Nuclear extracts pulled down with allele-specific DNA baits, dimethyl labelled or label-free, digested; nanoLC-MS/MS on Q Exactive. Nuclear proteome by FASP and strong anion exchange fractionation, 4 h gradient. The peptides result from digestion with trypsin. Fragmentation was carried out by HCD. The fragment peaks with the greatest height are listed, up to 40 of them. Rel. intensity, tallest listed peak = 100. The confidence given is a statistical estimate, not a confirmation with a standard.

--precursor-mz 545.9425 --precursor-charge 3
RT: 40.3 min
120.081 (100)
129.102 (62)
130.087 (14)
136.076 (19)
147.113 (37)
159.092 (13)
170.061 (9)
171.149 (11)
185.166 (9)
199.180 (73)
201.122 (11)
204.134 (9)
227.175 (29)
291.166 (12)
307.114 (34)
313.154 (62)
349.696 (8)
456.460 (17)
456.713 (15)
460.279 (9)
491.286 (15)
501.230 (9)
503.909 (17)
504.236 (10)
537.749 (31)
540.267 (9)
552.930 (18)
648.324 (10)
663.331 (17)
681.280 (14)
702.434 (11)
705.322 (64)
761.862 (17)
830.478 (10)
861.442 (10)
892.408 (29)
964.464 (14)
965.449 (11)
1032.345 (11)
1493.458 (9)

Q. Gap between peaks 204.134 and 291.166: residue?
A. The gap amounts to 87.032; the matching residue is serine (S) at residue mass 87.032.

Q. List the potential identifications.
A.
#1 ILDDSKDSVGDSLSGK	0.99

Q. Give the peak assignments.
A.
- 129.102: y1-H2O
- 130.087: y1-NH3
- 147.113: y1
- 199.180: a2
- 204.134: y2
- 227.175: b2
- 291.166: y3
- 491.286: y5
- 540.267: p-NH3(3+)
- 663.331: y7
- 705.322: y14(2+)
- 761.862: y15(2+)
- 964.464: y10

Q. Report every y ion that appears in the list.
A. y1, y2, y3, y5, y7, y10, y14 and y15.

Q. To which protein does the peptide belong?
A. MAX gene-associated protein (MGA, Q8IWI9), residues 565 to 580.

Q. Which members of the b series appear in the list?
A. b2.